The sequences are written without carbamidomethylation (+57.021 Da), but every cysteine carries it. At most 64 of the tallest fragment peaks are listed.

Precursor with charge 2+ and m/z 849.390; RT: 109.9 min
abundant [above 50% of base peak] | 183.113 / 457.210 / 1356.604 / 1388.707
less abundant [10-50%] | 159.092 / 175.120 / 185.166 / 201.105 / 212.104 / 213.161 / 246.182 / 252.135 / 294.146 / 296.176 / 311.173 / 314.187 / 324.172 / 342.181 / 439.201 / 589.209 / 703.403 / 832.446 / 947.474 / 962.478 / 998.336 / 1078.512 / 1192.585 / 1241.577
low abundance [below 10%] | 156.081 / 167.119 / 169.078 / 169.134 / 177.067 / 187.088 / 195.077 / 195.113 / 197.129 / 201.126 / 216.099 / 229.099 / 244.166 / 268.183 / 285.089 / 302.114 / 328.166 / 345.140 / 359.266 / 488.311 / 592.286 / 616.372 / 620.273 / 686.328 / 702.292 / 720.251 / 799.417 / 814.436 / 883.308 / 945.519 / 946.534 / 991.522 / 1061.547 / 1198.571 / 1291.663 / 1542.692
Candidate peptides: {"(ac)-LWDYMDESQEIVK": 0.80}
Measured neutral mass: 1696.765 Da
Assigned peaks: 159.092 W immonium, 185.166 int IV-CO, 213.161 int IV, 216.099 int SQ, 246.182 y2, 302.114 int WD, 314.187 a2, 324.172 b2-H2O, 342.181 b2, 345.140 int ESQ, 359.266 y3, 439.201 b3-H2O, 457.210 b3, 488.311 y4, 616.372 y5, 620.273 b4, 703.403 y6, 814.436 y7-H2O, 832.446 y7, 947.474 y8, 1078.512 y9, 1241.577 y10, 1356.604 y11, 1542.692 y12

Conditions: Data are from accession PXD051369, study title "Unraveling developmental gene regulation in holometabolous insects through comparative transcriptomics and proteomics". Sample source (organism): Bombyx mori. Recorded for this sample: material: whole animal; time: pupa, day 3 post-pupation; stage: pupa. enzyme=trypsin. The spectra come from Orbitrap Exploris 480, and fragmentation was by HCD.